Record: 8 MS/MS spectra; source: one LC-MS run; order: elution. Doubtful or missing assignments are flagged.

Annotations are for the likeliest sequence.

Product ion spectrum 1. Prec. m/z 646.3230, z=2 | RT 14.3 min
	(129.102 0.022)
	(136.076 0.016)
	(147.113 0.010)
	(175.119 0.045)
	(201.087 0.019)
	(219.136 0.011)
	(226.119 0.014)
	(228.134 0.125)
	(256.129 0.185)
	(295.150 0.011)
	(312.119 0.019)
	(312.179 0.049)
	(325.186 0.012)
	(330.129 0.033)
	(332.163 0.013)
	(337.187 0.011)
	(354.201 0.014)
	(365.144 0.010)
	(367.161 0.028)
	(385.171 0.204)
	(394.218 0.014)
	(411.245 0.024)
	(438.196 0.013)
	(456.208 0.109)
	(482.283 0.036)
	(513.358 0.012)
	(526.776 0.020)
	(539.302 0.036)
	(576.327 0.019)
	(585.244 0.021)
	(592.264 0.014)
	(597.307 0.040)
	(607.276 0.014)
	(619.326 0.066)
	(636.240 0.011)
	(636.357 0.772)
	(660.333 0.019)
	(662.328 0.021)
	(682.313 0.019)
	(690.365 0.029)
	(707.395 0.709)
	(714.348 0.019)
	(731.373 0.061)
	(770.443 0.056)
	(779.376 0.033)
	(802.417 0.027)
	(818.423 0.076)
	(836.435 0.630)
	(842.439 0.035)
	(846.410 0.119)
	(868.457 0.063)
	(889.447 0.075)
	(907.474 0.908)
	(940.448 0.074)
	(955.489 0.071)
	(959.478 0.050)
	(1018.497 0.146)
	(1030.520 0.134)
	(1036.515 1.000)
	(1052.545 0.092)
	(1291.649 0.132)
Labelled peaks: 175.119 y1 +R | 312.179 y2 +H | 411.245 y3 +V | 539.302 y4 +Q | 636.357 y5 +P | 707.395 y6 +A | 354.201 y6(2+) | 836.435 y7 +E | 907.474 y8 +A | 1036.515 y9 +E | 256.129 b3 +(+27.99)-AGV | 385.171 b4 +E | 456.208 b5 +A | 295.150 y2-NH3 | 394.218 y3-NH3 | 619.326 y5-NH3 | 690.365 y6-NH3 | 818.423 y7-H2O | 1018.497 y9-H2O | 367.161 b4-H2O | 438.196 b5-H2O | 228.134 a3 | 201.087 int EA | 226.119 int PQ | 312.119 int EAE-H2O | 325.186 int PQV | 330.129 int EAE
ID: (+27.99)-AGVEAEAPQVHR
Posterior probability: 85%
Modified residues: formylation on the N-terminus

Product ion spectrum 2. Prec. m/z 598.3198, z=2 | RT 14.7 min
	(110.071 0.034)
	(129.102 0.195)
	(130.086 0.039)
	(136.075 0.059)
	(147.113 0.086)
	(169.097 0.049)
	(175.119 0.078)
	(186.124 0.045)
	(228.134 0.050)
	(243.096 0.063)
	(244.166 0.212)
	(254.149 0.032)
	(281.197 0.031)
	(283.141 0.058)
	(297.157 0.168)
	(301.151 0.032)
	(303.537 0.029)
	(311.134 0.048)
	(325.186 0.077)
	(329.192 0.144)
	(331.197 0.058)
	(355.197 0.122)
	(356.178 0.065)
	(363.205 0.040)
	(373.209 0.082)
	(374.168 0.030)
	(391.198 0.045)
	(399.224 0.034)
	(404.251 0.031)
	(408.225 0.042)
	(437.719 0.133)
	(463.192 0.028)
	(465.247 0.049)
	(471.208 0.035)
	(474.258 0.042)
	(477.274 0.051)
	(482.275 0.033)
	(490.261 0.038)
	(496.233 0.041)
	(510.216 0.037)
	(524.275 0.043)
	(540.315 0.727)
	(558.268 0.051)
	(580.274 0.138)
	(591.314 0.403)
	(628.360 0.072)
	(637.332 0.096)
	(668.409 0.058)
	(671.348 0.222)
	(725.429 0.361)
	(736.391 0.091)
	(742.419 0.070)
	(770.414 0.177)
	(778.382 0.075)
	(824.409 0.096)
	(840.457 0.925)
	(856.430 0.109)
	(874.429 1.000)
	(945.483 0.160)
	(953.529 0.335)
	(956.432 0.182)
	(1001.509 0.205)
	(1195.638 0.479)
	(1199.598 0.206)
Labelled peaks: 147.113 y1 +K | 244.166 y2 +P | 540.315 y5 +PAQ | 668.409 y6 +K | 725.429 y7 +G | 840.457 y8 +D | 953.529 y9 +L | 477.274 y9(2+) | 243.096 b2 +(+27.99)-DV | 356.178 b3 +L | 471.208 b4 +D | 824.409 b8 | 129.102 y1-H2O | 130.086 y1-NH3 | 355.197 y3-NH3 | 510.216 b5-H2O | 297.157 int PAQ | 301.151 int DGK
ID: (+27.99)-DVLDGKPAQPK
Posterior probability: 75%

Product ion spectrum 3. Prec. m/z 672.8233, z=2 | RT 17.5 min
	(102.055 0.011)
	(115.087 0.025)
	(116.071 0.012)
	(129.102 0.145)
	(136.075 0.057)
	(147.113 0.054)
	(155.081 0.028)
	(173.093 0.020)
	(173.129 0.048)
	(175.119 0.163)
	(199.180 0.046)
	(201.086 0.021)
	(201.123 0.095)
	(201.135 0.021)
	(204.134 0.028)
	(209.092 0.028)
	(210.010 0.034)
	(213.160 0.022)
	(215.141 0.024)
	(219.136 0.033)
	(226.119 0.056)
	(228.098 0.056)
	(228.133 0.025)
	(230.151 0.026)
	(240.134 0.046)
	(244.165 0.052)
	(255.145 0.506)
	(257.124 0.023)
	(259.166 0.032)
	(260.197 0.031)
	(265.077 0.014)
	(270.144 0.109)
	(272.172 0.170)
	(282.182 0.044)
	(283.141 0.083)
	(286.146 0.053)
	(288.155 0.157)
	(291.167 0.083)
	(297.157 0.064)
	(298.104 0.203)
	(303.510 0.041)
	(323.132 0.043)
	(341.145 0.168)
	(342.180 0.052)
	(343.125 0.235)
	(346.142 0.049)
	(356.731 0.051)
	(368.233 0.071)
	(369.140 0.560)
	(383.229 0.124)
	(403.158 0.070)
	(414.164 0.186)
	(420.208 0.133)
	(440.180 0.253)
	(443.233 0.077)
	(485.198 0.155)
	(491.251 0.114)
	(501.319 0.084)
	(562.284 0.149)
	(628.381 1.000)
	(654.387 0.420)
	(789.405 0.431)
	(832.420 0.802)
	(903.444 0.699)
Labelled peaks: 147.113 y1 +K | 789.405 y9 | 228.098 b2 +(+27.99)-AQ | 343.125 b3 +D | 414.164 b4 +A | 485.198 b5 +A | 129.102 y1-H2O | 102.055 E immonium
ID: (+27.99)-AQDAAAGAAAAATEK
Posterior probability: 35%

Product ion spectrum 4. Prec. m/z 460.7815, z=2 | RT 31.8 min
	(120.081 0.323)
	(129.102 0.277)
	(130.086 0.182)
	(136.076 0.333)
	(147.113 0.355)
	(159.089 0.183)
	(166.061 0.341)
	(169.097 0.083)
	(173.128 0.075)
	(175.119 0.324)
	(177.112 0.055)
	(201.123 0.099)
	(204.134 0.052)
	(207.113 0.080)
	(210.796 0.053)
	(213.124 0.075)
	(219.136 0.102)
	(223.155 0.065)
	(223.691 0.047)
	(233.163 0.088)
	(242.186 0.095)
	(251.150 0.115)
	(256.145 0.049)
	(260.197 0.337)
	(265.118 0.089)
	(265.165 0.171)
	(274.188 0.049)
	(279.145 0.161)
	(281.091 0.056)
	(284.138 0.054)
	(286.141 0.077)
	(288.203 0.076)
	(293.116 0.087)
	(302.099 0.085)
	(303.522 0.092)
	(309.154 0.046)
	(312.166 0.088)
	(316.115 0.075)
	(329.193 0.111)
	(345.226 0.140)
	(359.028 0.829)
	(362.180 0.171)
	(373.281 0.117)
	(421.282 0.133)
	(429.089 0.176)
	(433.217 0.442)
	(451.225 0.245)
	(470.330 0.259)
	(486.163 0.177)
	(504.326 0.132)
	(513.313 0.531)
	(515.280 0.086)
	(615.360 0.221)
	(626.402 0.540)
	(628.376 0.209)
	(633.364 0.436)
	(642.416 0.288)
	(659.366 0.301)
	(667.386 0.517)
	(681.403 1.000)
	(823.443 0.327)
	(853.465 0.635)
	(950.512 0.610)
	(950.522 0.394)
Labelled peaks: 147.113 y1 +K | 260.197 y2 +L | 373.281 y3 +L | 470.330 y4 +P | 642.416 y6 +TA | 166.061 b1 +(+27.99)-H | 279.145 b2 +L | 451.225 b4 +TA | 129.102 y1-H2O | 130.086 y1-NH3 | 242.186 y2-H2O | 362.180 b3-H2O | 433.217 b4-H2O | 251.150 a2
ID: (+27.99)-HLTAPLLK
Posterior probability: 85%
Modified residues: formylation on the N-terminus

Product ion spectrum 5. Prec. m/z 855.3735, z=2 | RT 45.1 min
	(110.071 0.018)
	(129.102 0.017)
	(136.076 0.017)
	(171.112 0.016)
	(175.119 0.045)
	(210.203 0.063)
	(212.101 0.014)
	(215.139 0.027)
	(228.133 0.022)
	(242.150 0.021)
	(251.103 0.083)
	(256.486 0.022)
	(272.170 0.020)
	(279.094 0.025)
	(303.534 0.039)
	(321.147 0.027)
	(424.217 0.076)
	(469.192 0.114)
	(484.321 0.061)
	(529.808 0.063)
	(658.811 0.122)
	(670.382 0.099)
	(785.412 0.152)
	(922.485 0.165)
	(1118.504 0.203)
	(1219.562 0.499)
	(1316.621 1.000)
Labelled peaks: 175.119 y1 +R | 1118.504 y9 | 1219.562 y10 +T | 1316.621 y11 +P | 658.811 y11(2+) | 279.094 b2 +DY | 251.103 a2 | 136.076 Y immonium
ID: DYDPTNNYNN(-17.03)LLDR
Posterior probability: 10%
Next best: DYDPTN(-17.03)NYNNLLDR - 10%; DYDPTNN(-17.03)YNNLLDR - 10%; DYDPTNNYN(-17.03)NLLDR - 10%
The fragments leave the site open.

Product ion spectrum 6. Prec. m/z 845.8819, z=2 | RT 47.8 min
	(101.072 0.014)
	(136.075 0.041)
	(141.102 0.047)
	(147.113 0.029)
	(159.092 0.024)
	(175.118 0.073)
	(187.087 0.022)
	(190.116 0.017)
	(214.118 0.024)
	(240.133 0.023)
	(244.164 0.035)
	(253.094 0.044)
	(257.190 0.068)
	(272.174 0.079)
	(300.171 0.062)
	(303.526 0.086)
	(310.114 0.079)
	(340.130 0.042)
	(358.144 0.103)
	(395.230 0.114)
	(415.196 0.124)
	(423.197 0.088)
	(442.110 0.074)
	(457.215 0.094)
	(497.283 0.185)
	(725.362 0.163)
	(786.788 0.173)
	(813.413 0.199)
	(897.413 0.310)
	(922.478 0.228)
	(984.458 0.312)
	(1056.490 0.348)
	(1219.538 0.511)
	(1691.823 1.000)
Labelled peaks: 147.113 y1 +K | 395.230 y3 +TF | 725.362 y6 +C(+57.02)AV | 897.413 y8 +GD | 984.458 y9 +S | 300.171 b2 +LW | 415.196 b3 +D | 272.174 a2 | 101.072 Q immonium | 136.075 Y immonium | 159.092 W immonium
ID: LWDYQSGDC(+57.02)AVTFK at M+1
Posterior probability: 99%
Modified residues: carbamidomethylation on C9

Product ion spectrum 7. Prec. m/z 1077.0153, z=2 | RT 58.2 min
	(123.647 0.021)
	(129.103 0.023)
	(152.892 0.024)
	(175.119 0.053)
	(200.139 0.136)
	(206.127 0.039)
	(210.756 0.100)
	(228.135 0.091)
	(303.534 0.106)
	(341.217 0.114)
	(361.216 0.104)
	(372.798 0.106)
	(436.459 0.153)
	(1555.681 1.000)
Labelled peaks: 175.119 y1 +R | 361.216 y3 +SV | 1555.681 y12 | 228.135 b2 +NI | 341.217 b3 +L | 200.139 a2
ID: NILQQTQYVNQC(+57.02)WDSVR at M+1
Posterior probability: 85%
Modified residues: carbamidomethylation on C12

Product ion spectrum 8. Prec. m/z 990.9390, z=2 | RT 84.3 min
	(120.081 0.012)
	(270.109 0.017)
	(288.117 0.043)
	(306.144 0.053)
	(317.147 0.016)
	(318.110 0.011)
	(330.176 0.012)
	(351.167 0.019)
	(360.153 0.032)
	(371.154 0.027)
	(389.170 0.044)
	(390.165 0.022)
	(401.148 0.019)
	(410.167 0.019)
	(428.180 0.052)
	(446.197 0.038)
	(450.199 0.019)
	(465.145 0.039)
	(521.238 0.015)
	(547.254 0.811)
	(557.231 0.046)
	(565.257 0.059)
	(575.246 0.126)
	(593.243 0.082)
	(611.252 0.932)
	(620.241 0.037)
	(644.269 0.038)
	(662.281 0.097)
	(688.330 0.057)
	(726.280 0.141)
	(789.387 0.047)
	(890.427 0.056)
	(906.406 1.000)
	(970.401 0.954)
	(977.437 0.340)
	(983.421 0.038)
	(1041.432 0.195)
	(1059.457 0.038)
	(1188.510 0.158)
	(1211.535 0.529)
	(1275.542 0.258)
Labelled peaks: 351.167 y3 +GM(+15.99)K | 611.252 y5 +PM(+31.99) | 726.280 y6 +D | 970.401 y8 +PF | 1041.432 y9 +A | 1188.510 y10 +F | 1275.542 y11 +S | 288.117 b3 +TGE | 389.170 b4 +T | 450.199 y4-CH4SO | 547.254 y5-CH4SO | 662.281 y6-CH4SO | 906.406 y8-CH4SO | 977.437 y9-CH4SO | 1211.535 y11-CH4SO | 270.109 b3-H2O | 371.154 b4-H2O | 428.180 b5-H2O | 575.246 b6-H2O | 688.330 b7-H2O | 306.144 int TGF | 318.110 int PM(+31.99)G | 360.153 int PFD | 465.145 int PM(+31.99)GM(+15.99) | 620.241 int PFDPM(+31.99) | 120.081 F immonium
ID: TGETGFLSFAPFDPM(+31.99)GM(+15.99)K
Posterior probability: 85%
Modified residues: dioxidation on M15 and oxidation on M17

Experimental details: This sample is of Chlamydomonas reinhardtii origin. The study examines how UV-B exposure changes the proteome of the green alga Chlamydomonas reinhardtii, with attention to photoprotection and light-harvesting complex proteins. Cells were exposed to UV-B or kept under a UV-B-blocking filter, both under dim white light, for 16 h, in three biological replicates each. Experimental condition: material: cells, membrane-enriched pellet; treatment: control (UV-B blocked); time: 16 h; medium: High Salt Medium. For digestion, trypsin was used. Which instrument? Q Exactive HF.